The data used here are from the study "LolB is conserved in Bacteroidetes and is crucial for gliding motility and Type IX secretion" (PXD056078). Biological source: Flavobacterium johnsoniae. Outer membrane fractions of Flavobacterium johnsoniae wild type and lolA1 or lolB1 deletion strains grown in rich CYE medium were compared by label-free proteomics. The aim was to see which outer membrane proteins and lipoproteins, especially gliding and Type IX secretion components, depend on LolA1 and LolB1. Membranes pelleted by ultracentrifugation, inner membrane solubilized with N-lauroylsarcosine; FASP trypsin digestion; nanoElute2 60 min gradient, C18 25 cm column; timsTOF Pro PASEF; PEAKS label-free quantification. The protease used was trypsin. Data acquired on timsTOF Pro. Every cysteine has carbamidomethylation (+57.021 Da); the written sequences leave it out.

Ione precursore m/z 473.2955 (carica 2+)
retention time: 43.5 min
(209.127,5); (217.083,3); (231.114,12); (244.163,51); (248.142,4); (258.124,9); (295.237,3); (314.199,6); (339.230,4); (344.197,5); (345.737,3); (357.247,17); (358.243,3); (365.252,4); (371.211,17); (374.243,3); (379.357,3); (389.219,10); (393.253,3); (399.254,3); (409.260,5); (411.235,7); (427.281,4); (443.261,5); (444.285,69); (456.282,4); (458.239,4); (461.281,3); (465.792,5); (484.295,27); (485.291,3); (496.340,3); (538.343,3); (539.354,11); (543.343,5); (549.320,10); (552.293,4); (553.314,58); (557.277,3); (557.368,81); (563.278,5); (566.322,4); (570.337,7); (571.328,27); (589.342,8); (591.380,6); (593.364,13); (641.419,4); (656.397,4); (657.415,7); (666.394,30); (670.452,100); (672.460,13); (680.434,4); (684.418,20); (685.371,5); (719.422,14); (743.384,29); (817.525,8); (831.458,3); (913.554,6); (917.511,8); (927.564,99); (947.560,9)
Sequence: QFLLSLPK (high, 99%)
PTMs: none; Chemical formula: C46H76N10O11; Explained intensity: 52%; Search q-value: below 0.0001; Source protein: H+/Cl-antiporter ClcA (SAMN05444388_105118, A0A1M5NT96); Protein positions: 8-15
Fragment ions:
| m/z | ion |
|---|---|
| 244.163 | y2+ |
| 248.142 | a2+ |
| 258.124 | b2-H2O+ |
| 357.247 | y3+ |
| 371.211 | b3-H2O+ |
| 374.243 | internal FLL |
| 389.219 | b3+ |
| 409.260 | y7++ |
| 444.285 | y4+ |
| 461.281 | internal FLLS |
| 484.295 | b4-H2O+ |
| 539.354 | y5-H2O+ |
| 557.368 | y5+ |
| 571.328 | b5-H2O+ |
| 589.342 | b5+ |
| 670.452 | y6+ |
| 684.418 | b6-H2O+ |
| 817.525 | y7+ |